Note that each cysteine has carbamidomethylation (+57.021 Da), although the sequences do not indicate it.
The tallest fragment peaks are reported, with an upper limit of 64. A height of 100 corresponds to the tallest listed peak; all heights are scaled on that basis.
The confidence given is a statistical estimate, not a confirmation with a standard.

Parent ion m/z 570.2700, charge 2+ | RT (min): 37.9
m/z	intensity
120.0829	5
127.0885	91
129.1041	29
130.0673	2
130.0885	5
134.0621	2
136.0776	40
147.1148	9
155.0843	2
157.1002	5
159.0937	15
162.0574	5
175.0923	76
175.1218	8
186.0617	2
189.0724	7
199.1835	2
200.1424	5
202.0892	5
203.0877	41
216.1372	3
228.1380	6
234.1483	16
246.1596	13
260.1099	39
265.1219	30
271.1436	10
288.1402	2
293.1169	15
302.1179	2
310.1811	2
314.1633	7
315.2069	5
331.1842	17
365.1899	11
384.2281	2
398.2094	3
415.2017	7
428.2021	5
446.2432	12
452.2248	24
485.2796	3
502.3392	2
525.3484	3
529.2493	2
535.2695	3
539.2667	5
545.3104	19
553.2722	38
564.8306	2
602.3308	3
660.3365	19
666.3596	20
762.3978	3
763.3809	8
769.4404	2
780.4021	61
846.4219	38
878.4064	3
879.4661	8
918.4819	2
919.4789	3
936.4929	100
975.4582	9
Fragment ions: y1 147.1148, y2 234.1483, y3 365.1899, y4 452.2248, y5 553.2722, y6 666.3596, y7 780.4021, y8 879.4661, y9 936.4929, b2 203.0877, b3 260.1099, y1-H2O 129.1041, y1-NH3 130.0885, y2-H2O 216.1372, y7-H2O 762.3978, y7-NH3 763.3809, y9-H2O 918.4819, a2 175.0923, internal GV 157.1002, internal MG 189.0724, internal NL-CO 200.1424, internal NL 228.1380, internal GVN 271.1436, internal MGV 288.1402, internal GVNL 384.2281, y9-H2O iso1 919.4789
Sequence: AMGVNLTSMSK selected as M+1 (good)
Elemental formula: C46H83N13O16S2
Monoisotopic mass: 1137.5522 Da
Matched intensity: 57%
From protein: Proliferating cell nuclear antigen (PCNA, P12004)
Location: 67-77
Stretches of unproven order: A1-M2

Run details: The biological material was derived from Homo sapiens. Note that fragmentation was by HCD.